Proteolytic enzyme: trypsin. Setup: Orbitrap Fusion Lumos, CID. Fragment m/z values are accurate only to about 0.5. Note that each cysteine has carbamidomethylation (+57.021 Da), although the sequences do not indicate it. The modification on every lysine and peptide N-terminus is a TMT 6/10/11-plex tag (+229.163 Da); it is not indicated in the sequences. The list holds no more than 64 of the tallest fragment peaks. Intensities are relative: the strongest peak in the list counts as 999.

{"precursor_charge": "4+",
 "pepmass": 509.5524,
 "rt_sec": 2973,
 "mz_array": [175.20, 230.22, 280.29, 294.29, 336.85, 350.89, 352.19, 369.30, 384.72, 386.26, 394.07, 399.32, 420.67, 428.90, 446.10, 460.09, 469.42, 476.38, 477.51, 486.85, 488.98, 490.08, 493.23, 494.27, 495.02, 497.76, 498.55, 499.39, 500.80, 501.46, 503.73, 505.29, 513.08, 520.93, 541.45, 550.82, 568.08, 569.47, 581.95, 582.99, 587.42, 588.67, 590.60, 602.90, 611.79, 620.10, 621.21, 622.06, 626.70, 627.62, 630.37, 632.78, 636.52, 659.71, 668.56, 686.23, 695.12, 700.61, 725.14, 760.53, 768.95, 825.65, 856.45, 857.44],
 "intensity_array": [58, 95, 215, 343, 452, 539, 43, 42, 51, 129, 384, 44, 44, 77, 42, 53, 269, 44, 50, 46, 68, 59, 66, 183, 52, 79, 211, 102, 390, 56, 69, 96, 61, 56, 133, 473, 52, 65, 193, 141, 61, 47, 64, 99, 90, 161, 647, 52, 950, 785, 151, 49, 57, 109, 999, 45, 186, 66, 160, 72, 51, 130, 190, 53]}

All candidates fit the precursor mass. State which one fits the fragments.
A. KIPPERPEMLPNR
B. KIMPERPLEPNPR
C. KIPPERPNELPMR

Select A (KIPPERPEMLPNR).

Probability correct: 99%
Peak labels:
mz,ion
175.20,y1
386.26,y3
630.37,y5
856.45,y7
428.90,y7++
620.10,y10++
668.56,y11++
725.14,y12++
587.42,b1
294.29,b1++
700.61,b2
350.89,b2++
590.60,b6++
394.07,b6+++
469.42,b8+++
768.95,b9++
825.65,b10++
550.82,b10+++
621.21,b12+++
505.29,prec-H2O++++
857.44,y7 isotope